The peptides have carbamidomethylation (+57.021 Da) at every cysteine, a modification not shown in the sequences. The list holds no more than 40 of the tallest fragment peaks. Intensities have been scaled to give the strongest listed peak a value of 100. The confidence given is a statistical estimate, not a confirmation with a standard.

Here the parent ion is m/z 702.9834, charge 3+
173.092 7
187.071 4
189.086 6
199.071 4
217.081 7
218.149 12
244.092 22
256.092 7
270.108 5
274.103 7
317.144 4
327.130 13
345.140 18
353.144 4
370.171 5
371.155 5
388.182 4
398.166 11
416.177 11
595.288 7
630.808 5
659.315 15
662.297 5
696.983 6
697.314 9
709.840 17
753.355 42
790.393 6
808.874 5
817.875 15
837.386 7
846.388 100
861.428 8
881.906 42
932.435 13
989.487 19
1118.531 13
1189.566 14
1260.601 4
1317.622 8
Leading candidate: AGDTAGESTGAAEGAAKEEGEAK (99%)
Theoretical neutral mass: 2105.9349 Da | Precursor error: -3.1 ppm | Share of listed intensity explained: 96% | Bonds covered: 15 of 22 | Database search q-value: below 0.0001 | Taxon: Cricetulus griseus | Neutral mass: 2105.928 Da | Residues whose order the peaks leave open: A1-D3, G14-A15, E18-E21, A22-K23
Peaks accounted for: 173.092: int(TA), 187.071: int(GE), 189.086: int(ST), 199.071: int(DT-18), 217.081: int(DT), 218.149: y2, 244.092: b3, 256.092: int(GDT-18), 274.103: int(GDT), 317.144: a4, 327.130: b4-18, 345.140: b4, 388.182: a5, 398.166: b5-18, 416.177: b5, 595.288: y12^2, 630.808: y13^2, 659.315: y14^2, 662.297: y6, 696.983: precursor-18^3, 697.314: precursor-17^3, 709.840: y15^2, 753.355: y16^2, 790.393: y7, 808.874: y17-18^2, 817.875: y17^2, 837.386: y18-18^2, 846.388: y18^2, 861.428: y8, 881.906: y19^2, 932.435: y20^2, 989.487: y10, 1118.531: y11, 1189.566: y12, 1260.601: y13, 1317.622: y14

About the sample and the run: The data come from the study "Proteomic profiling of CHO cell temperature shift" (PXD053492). This one is from Cricetulus griseus. Recorded for this sample: strain: CHO-K1 (monoclonal antibody producing); material: cells; medium: SFM-II; treatment: 37 °C (no shift). Digestion: trypsin. Spectra were recorded on Orbitrap Eclipse using HCD fragmentation.